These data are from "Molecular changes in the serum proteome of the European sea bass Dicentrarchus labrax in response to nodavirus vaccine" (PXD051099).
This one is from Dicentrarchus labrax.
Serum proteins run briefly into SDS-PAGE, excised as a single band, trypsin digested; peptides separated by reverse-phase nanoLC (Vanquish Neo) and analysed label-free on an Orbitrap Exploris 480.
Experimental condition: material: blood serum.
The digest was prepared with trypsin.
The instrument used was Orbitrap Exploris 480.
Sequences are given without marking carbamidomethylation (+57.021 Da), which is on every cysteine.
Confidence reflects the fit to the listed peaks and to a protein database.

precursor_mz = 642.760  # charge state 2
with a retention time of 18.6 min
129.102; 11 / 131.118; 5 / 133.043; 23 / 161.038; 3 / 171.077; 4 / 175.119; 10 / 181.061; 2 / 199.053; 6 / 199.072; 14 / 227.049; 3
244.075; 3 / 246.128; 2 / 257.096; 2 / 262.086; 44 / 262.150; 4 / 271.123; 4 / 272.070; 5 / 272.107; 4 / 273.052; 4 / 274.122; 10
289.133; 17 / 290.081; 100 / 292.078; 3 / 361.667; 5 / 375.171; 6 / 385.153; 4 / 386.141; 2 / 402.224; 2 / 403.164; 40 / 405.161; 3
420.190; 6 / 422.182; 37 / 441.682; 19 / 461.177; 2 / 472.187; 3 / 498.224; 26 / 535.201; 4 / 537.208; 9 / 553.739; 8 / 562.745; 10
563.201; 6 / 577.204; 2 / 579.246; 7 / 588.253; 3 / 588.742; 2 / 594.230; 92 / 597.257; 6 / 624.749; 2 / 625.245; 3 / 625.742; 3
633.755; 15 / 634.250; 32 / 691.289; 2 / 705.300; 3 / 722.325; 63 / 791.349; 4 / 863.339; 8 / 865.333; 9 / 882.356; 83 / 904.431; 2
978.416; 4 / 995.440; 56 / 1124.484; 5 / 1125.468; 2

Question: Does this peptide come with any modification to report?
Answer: No, there is none to report.

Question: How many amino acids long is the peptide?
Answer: The peptide has 10 residues.

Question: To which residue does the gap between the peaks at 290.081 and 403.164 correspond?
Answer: That is a gap of 113.083, so it matches leucine or isoleucine (L/I) (residue mass 113.084).

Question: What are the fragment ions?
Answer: 133.043 -> a1, 175.119 -> y1, 246.128 -> LC-CO internal, 262.086 -> a2, 262.150 -> y2, 272.070 -> b2-H2O, 274.122 -> LC internal, 289.133 -> CK internal, 290.081 -> b2, 361.667 -> y6^2, 375.171 -> a3, 385.153 -> b3-H2O, 403.164 -> b3, 422.182 -> y3, 441.682 -> y7^2, 498.224 -> y8^2, 537.208 -> y4, 553.739 -> y9-H2O^2, 562.745 -> y9^2, 577.204 -> y5-NH3, 594.230 -> y5, 633.755 -> parent-H2O^2, 634.250 -> parent-NH3^2, 691.289 -> b5, 705.300 -> y6-NH3, 722.325 -> y6, 863.339 -> b7, 865.333 -> y7-NH3, 882.356 -> y7, 978.416 -> y8-NH3, 995.440 -> y8, 1124.484 -> y9

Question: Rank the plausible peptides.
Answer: CELCKGDCSR
Est. probability: 0.99
Not ruled out: -

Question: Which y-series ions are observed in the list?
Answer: y1, y2, y3, y4, y5, y6, y7, y8 and y9.

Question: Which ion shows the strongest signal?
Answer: At m/z 290.081 the ion is b2, which denotes the first 2 residues (CE), charge 1+.

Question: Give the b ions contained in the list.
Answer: b2, b3, b5 and b7.